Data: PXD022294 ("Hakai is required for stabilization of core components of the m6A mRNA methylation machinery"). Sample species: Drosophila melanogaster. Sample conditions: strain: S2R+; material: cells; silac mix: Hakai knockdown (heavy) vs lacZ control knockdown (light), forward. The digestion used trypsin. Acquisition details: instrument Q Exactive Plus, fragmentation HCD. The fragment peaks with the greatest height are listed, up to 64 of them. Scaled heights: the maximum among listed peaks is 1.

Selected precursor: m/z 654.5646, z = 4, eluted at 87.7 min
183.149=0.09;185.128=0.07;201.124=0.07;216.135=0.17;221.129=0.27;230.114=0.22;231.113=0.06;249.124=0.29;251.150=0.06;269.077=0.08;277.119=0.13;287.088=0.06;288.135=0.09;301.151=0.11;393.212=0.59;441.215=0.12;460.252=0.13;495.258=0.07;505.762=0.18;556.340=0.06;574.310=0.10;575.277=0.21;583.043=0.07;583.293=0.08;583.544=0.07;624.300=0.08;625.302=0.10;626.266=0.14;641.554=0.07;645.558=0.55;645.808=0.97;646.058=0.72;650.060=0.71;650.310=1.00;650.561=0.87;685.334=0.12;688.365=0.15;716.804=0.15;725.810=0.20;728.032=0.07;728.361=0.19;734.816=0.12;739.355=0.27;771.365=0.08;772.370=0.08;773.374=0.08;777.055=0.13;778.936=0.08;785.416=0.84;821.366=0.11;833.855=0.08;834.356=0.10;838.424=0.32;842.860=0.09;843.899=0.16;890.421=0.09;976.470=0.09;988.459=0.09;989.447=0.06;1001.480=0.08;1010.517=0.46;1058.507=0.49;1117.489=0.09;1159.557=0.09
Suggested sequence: [Acetyl]-EDFKVREDEYDFSKPLDGQQK
ID confidence: very weak, 35%
Close rivals: something else (moderate, 65%)
Fragment assignments: b2-H2O (269.077); b2 (287.088); y7^2 (393.212); y4 (460.252); y10^2 (574.310); y5 (575.277); y19^4 (583.043); y19^4 iso1 (583.293); y19^4 iso2 (583.544); precursor-H2O^4 (650.060); precursor-NH3^4 (650.310); precursor-NH3^4 iso1 (650.561); y17^3 (685.334); y6 (688.365); b11-H2O^2 (725.810); y18^3 (728.032); b11^2 (734.816); y19^3 (777.055); y7 (785.416); b13-H2O^2 (842.860)